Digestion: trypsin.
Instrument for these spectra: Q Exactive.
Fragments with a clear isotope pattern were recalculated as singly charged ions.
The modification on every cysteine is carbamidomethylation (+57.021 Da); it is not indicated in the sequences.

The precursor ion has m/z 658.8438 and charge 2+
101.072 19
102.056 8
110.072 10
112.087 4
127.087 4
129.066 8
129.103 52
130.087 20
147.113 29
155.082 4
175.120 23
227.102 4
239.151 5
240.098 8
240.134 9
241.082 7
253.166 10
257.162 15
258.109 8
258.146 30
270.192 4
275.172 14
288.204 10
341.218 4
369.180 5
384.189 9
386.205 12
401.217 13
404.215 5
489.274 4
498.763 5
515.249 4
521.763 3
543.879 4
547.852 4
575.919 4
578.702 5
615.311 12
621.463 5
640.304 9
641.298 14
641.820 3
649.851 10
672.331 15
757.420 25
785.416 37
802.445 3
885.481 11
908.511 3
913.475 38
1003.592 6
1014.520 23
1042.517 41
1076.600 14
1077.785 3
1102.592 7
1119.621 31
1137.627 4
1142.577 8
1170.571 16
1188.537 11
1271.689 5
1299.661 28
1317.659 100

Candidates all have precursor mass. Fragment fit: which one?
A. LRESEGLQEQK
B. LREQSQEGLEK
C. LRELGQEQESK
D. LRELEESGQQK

Answer: A
How many b and y ions does each candidate match? 11 for A, 3 for B, 3 for C and 6 for D.

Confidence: confident, 99%
Fragment assignments: 101.07 = immonium Q, 102.06 = immonium E, 112.09 = immonium R-NH3, 129.10 = y1-H2O, 130.09 = y1-NH3, 147.11 = y1, 253.17 = b2-NH3, 257.16 = y2-H2O, 258.15 = y2-NH3, 270.19 = b2, 275.17 = y2, 386.21 = y3-H2O, 404.22 = y3, 515.25 = y4-NH3, 521.76 = b9²⁺, 615.31 = b5, 672.33 = b6, 757.42 = a7, 785.42 = b7, 885.48 = a8, 913.48 = b8, 1014.52 = a9, 1042.52 = b9, 1142.58 = a10, 1170.57 = b10